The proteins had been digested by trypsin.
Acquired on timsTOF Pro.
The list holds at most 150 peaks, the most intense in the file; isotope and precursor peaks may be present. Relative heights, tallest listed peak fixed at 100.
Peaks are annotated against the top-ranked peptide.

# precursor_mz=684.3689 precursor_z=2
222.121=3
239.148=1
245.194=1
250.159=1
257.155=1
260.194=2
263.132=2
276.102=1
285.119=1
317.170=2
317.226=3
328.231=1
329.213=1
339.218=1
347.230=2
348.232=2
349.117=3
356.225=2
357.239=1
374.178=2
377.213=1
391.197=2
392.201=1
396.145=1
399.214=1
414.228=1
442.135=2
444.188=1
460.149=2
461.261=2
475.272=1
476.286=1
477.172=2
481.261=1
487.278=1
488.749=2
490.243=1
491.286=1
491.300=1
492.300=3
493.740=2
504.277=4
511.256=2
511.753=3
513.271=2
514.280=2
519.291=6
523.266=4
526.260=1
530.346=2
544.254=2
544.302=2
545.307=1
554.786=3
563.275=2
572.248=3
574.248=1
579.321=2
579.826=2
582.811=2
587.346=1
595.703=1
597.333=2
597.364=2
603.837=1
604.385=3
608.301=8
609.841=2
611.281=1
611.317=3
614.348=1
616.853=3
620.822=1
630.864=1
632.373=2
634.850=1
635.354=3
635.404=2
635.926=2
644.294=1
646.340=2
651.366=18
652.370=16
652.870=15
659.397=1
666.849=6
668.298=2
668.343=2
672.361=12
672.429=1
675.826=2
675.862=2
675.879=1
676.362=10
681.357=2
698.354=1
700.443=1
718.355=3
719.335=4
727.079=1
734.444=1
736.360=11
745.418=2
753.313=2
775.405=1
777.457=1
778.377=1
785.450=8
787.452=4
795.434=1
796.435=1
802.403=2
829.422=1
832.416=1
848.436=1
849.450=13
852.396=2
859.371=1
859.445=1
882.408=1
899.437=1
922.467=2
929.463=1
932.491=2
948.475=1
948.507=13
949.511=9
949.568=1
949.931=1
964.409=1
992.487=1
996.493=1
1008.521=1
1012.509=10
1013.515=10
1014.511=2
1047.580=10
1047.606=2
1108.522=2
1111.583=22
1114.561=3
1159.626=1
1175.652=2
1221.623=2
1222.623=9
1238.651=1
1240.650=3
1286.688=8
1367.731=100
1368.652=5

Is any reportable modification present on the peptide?
Yes. Reportable: oxidation on M7.

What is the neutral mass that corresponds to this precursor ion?
(m/z − 1.00728) × 2 = 1366.723 Da.

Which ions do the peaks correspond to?
y2 +LK 260.194, y3 +S 347.230, y4 +N 461.261, y5 +M[Oxidation] 608.301, y6 +Q 736.360, y7 +L 849.450, y8 +Y 1012.509, y9 +V 1111.583, b2 +KQ 257.155, b3 +V 356.225, b4 +Y 519.291, b5 +L 632.373, b8 2+ +QM[Oxidation]N 511.256, b9 +S 1108.522, b9 2+ 554.786, b10 +L 1221.623, b10 2+ 611.317, y3-H2O 329.213, y5-CH4SO 544.302, y6-CH4SO 672.361, y6-H2O 718.355, y6-NH3 719.335, y7-CH4SO 785.450, y7-NH3 832.416, y8-CH4SO 948.507, y9-CH4SO 1047.580, y10-NH3 1222.623, b2-H2O 239.148, a3 328.231, precursor-CH4SO 2+ 652.370, precursor-NH3 2+ 675.862, precursor 1367.731, int(M[Oxidation]NS) 349.117, int(QVY) 391.197, int(QM[Oxidation]NS) 477.172, int(QVYL) 504.277, y5-CH4SO 13C 545.307, precursor-CH4SO 2+ 13C 652.870, y8-CH4SO 13C 949.511, y8 13C 1013.515, y8 13C2 1014.511

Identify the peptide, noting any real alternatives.
KQVYLQM[Oxidation]NSLK, probability 99%

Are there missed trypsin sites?
The number of missed sites is 1: after K1.